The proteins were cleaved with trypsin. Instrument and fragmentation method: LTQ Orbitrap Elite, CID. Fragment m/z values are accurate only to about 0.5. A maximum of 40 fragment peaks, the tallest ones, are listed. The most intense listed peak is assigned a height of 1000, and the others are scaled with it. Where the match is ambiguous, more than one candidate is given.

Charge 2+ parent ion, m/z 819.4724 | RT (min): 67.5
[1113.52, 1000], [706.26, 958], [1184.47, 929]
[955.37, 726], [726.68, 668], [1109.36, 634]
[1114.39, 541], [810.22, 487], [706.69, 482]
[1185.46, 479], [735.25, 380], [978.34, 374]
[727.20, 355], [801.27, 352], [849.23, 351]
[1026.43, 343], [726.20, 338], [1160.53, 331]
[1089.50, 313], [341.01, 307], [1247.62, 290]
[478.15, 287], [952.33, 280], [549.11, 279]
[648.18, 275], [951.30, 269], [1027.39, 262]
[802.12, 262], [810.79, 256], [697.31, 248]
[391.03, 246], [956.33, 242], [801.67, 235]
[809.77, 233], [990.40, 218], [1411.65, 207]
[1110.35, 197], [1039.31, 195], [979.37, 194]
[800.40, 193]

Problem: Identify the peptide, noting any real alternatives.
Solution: IINIASAHGLVASPFK
Est. probability: 0.99

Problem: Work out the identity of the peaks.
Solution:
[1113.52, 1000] y11, [706.26, 958] y14 2+, [1184.47, 929] y12
[955.37, 726] y9, [726.68, 668] unknown, [1109.36, 634] unknown
[1114.39, 541] y11 isotope, [810.22, 487] precursor-H2O 2+, [706.69, 482] unknown
[1185.46, 479] y12 isotope, [735.25, 380] unknown, [978.34, 374] unknown
[727.20, 355] unknown, [801.27, 352] unknown, [849.23, 351] unknown
[1026.43, 343] y10, [726.20, 338] unknown, [1160.53, 331] b12
[1089.50, 313] b11, [341.01, 307] b3, [1247.62, 290] b13
[478.15, 287] y4, [952.33, 280] unknown, [549.11, 279] y5
[648.18, 275] y6, [951.30, 269] unknown, [1027.39, 262] y10 isotope
[802.12, 262] unknown, [810.79, 256] unknown, [697.31, 248] y14-H2O 2+
[391.03, 246] y3, [956.33, 242] y9 isotope, [801.67, 235] unknown
[809.77, 233] unknown, [990.40, 218] b10, [1411.65, 207] y14
[1110.35, 197] unknown, [1039.31, 195] unknown, [979.37, 194] unknown
[800.40, 193] y8-H2O